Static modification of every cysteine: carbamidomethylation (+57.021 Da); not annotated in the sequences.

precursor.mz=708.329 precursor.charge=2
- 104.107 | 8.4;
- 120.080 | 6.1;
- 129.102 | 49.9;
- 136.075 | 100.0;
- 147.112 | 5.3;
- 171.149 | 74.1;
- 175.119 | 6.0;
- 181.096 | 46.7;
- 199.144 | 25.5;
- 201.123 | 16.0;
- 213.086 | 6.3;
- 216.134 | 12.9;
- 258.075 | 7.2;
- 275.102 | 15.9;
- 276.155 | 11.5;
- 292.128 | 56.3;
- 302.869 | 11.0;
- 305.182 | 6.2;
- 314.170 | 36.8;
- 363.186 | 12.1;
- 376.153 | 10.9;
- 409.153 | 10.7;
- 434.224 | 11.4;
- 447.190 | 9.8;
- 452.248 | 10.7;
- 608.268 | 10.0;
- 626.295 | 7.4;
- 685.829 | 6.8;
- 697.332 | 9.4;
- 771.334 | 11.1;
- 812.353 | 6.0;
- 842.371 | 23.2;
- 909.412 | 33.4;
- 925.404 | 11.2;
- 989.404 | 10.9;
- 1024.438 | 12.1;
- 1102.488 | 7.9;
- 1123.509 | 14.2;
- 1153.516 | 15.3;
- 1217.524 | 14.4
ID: no reliable match

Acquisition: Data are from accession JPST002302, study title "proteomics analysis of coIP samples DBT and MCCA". The biological material was derived from Mus musculus. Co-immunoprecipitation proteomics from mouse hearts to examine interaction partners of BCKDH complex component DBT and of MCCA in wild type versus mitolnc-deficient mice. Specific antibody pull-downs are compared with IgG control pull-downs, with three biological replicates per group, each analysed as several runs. Sample details: treatment: anti-MCCA antibody pull-down. Digestion of the proteins employed trypsin. Data were collected with HCD fragmentation on Q Exactive.